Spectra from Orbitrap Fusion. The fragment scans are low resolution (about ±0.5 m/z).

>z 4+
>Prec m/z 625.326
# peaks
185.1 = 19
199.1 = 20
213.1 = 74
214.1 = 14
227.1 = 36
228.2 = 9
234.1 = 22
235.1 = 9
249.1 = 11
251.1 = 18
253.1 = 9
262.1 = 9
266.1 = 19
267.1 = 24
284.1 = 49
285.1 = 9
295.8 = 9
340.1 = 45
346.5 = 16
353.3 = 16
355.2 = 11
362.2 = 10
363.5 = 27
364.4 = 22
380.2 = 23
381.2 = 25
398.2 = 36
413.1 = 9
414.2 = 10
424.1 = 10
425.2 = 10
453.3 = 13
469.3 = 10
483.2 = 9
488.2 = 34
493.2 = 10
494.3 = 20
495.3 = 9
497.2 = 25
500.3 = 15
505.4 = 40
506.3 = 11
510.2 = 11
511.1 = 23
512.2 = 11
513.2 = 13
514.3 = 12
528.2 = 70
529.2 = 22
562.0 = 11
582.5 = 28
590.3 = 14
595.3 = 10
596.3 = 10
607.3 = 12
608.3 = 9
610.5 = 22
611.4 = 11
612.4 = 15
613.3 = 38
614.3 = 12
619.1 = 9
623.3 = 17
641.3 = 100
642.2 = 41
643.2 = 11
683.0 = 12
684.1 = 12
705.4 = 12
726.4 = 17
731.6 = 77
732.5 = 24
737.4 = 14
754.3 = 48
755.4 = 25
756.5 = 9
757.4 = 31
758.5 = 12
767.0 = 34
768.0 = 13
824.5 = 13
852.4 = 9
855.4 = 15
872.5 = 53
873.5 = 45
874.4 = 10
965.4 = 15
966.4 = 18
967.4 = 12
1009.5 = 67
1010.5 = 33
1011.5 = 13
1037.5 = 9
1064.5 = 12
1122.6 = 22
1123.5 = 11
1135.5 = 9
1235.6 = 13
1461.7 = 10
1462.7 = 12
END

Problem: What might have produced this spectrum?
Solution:
1) NFEHLIPDAPELIHDFLVNEK[Label:13C(6)15N(2)]: very strong

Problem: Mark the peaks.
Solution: y2 +EK[Label:13C(6)15N(2)] at 284.1 | y3 +N at 398.2 | y4 +V at 497.2 | y5 +L at 610.5 | y6 +F at 757.4 | y7 +D at 872.5 | y8 +H at 1009.5 | y8(2+) at 505.4 | y9 +I at 1122.6 | y9(2+) at 562.0 | y10 +L at 1235.6 | y11(2+) +E at 683.0 | y12 +P at 1461.7 | y12(2+) at 731.6 | y12(3+) at 488.2 | y13(2+) +A at 767.0 | y14(2+) +D at 824.5 | b2 +NF at 262.1 | b4 +EH at 528.2 | b5 +L at 641.3 | b6 +I at 754.3 | b8 +PD at 966.4 | b9 +A at 1037.5 | y2-H2O at 266.1 | y2-NH3 at 267.1 | y3-H2O at 380.2 | y3-NH3 at 381.2 | y7-NH3 at 855.4 | b4-H2O at 510.2 | b4-NH3 at 511.1 | a2 at 234.1 | a4 at 500.3 | a5 at 613.3 | a6 at 726.4 | b5-H2O or b11-H2O(2+) at 623.3 | b4 13C at 529.2 | y5 13C at 611.4 | b5 13C at 642.2 | b6 13C at 755.4 | y6 13C at 758.5 | b8 13C at 967.4 | y8 13C at 1010.5 | y9 13C at 1123.5

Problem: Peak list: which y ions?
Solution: y2, y3, y4, y5, y6, y7, y8, y9, y10, y11, y12, y13 and y14.

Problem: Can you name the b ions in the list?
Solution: b2, b4, b5, b6, b8 and b9.

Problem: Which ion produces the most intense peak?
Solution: m/z 641.3 is identified as b5, representing the first 5 residues (NFEHL), charge 1+.

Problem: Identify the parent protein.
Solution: Coatomer subunit beta (COPB1, P53618), residues 165 to 185.